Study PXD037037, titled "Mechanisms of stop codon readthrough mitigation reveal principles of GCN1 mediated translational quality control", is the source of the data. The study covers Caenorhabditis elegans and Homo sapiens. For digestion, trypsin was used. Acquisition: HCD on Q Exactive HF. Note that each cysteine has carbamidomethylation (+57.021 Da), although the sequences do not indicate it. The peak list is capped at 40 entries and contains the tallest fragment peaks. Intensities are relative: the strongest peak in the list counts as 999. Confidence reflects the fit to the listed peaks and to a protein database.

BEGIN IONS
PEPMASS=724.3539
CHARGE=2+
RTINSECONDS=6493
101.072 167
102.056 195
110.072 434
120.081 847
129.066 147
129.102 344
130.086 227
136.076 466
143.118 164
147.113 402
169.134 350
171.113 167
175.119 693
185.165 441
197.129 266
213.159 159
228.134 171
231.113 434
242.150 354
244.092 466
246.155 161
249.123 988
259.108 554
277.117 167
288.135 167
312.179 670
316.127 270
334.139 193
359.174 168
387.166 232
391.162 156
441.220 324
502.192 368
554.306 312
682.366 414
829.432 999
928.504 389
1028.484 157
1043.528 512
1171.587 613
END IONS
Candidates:
- EFGADVFQLEHR (99%)
Elemental formula: C65H94N18O20
Theoretical neutral mass: 1446.6892 Da
Matched intensity: 71%
Backbone bonds with an ion: 10 of 11
Protein match: Serine protease K12H4.7 (C26B9.5, Q18198)
Protein positions: 121-132
Order taken from the database: E1-F2
Identified fragments: Imm-Q = 101.072 | a1 = 102.056 | Imm-H = 110.072 | Imm-F = 120.081 | int GA = 129.066 | y1 = 175.119 | int QL = 242.150 | int GAD = 244.092 | a2 = 249.123 | b2-H2O = 259.108 | b2 = 277.117 | y2 = 312.179 | b3-H2O = 316.127 | b3 = 334.139 | b4-H2O = 387.166 | int FGAD = 391.162 | y3 = 441.220 | b5-H2O = 502.192 | y4 = 554.306 | y5 = 682.366 | y6 = 829.432 | y7 = 928.504 | y8 = 1043.528 | y10 = 1171.587